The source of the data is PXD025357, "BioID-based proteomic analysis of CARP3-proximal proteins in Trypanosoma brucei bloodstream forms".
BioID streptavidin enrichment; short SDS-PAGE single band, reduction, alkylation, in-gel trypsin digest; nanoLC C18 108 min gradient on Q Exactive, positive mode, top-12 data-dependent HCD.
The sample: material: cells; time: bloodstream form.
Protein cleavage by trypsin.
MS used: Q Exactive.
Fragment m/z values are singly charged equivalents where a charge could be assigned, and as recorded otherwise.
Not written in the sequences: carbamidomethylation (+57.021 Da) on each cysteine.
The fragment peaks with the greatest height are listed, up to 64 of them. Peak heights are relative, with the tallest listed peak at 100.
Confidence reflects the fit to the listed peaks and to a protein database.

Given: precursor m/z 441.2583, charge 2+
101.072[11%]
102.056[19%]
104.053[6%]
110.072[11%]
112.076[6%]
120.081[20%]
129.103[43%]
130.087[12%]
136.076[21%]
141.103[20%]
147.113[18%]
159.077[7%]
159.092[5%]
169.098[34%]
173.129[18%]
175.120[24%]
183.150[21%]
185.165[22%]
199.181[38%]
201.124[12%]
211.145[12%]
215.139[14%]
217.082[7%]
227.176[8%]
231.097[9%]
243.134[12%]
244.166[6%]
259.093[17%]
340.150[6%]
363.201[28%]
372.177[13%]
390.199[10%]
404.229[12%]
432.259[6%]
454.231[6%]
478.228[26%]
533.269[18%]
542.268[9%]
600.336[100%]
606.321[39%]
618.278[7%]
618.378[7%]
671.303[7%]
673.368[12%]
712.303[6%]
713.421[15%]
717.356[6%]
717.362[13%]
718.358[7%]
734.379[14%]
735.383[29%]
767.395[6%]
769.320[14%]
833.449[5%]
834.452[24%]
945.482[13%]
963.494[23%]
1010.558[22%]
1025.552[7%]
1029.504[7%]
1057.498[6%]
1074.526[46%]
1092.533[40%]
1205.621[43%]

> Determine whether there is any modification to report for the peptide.
Nope.

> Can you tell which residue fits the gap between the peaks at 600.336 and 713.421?
The gap amounts to 113.085; the matching residue is leucine or isoleucine (L/I) at residue mass 113.084.

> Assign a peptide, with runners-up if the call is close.
APIPLNEK
Est. probability: 95%

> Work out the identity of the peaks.
mz,ion
600.336,y5
129.103,y1-H2O
169.098,b2
141.103,a2
102.056,imm. E
147.113,y1
713.421,y6
130.087,y1-NH3
390.199,y3